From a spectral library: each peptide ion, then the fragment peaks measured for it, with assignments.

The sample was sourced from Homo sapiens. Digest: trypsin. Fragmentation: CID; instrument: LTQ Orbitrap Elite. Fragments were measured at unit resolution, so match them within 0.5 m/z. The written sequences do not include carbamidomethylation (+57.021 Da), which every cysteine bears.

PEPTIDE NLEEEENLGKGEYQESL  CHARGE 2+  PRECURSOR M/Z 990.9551
348.13 12 y3
458.14 17 a4 or y4-18
476.04 11 y4
607.05 12
615.17 16 b5
621.29 11
639.16 29 y5
663.22 12
744.30 17 b6
753.22 13 b13(2+)
759.23 11
761.72 11
792.29 16
808.67 15
817.18 36 b14(2+)
825.18 30 y7
825.33 25
858.22 14 b7
872.77 25
873.28 25
877.26 22 y15(2+)
879.17 18
881.77 100 b15(2+)
882.33 16
892.30 10
899.29 10
907.73 22
916.23 52
916.76 31
925.26 98 b16(2+)
933.73 12 y16(2+)
936.27 14
953.32 23 y8 or b8-18
954.32 51 b8-17
955.27 14 b8-17+i
964.31 12
971.28 58 b8
972.40 11 b8+i
972.80 39
973.33 16
973.79 11
1010.34 89 y9
1011.37 12 y9+i
1019.35 10
1123.41 11 y10
1148.48 11
1156.47 36 b10
1195.32 11
1213.29 14
1236.82 16
1237.47 21 y11
1237.67 10
1277.41 14
1325.50 11 b12-17
1342.51 79 b12
1343.68 17 b12+i
1366.63 17 y12
1406.49 15
1495.63 18 y13
1505.59 59 b13
1616.73 12
1633.62 70 b14
1634.63 14 b14+i
1753.72 11 y15
Est. probability: 0.99